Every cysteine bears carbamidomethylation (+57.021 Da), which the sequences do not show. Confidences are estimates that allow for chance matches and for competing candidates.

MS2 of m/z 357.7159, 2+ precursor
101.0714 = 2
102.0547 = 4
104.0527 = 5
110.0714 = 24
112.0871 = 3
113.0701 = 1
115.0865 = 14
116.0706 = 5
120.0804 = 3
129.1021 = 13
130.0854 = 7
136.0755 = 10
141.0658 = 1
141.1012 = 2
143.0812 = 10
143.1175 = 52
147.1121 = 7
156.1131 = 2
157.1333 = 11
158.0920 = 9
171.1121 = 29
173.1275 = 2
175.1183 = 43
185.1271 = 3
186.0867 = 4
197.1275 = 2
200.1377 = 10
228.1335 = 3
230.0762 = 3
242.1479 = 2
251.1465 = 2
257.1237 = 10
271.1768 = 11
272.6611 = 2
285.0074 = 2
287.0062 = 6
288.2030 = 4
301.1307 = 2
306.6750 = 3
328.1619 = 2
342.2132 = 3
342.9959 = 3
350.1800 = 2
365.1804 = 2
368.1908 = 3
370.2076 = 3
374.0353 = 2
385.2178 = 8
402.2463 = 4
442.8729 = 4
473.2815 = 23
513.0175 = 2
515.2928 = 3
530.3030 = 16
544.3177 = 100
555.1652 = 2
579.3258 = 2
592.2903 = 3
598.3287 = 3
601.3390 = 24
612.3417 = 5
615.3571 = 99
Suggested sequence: VAAANLR
Certainty: 99%
Also possible: none close
Calculated monoisotopic mass: 713.4184 Da | Error: -1.6 ppm | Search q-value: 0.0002 | Observed mass: 713.417 Da
Assigned peaks:
112.0871: imm R-17
115.0865: int. AA-28
143.0812: int. AA
143.1175: a2
158.0920: y1-17
171.1121: b2
175.1183: y1
186.0867: int. AN
200.1377: int. NL-28
228.1335: int. NL
242.1479: b3
257.1237: int. AAN
271.1768: y2-17
272.6611: y5(2+)
288.2030: y2
328.1619: int. AAAN
370.2076: int. AANL
385.2178: y3-17
402.2463: y3
473.2815: y4
544.3177: y5
598.3287: y6-17
615.3571: y6

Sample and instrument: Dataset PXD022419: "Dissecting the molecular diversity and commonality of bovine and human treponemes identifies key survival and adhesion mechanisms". The sample: material: cell pellet. Proteins were subjected to digestion with trypsin. For these measurements the instrument was Q Exactive.